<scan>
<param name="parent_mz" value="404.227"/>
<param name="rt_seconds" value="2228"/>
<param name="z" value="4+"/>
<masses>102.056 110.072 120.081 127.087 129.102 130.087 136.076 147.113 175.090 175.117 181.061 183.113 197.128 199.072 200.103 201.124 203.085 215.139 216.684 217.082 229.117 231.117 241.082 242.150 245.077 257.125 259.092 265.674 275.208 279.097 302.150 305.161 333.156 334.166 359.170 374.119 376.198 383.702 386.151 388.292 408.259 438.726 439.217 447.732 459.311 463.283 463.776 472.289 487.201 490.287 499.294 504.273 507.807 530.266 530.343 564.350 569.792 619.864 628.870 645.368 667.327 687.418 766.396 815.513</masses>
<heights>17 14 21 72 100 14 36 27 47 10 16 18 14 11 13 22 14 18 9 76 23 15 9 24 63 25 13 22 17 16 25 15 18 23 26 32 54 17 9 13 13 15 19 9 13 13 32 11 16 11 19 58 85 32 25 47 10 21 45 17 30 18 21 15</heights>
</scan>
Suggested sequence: LDEEIAQKNNALKK [near certain, 99%]
Molecular formula: C69H120N20O24 | Matched intensity: 36% | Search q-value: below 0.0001 | Protein match: Myosin-11 (Myh11, O08638) | Protein positions: 1099-1112 | Order not fixed by the main ion series: L1-D2, N9-A11
What each peak is: 102.056 imm. E, 129.102 y1-H2O, 130.087 y1-NH3, 147.113 y1, 201.124 a2, 229.117 b2, 275.208 y2, 374.119 int DEE, 388.292 y3, 408.259 y7++, 463.776 y8-NH3++, 472.289 y8++, 487.201 b4, 499.294 y9-NH3++, 507.807 y9++, 564.350 y10++, 619.864 y11-H2O++, 628.870 y11++, 687.418 y6, 815.513 y7

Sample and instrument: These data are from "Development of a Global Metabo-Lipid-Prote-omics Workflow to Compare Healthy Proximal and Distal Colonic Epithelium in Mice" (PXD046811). Sample origin: Mus musculus. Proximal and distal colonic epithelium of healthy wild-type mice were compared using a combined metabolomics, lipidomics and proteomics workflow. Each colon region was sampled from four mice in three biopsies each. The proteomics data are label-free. Recorded for this sample: genotype: wild type; health: healthy. Digestion enzyme: trypsin. Peptides were fragmented with HCD and the spectra were recorded on Q Exactive HF-X.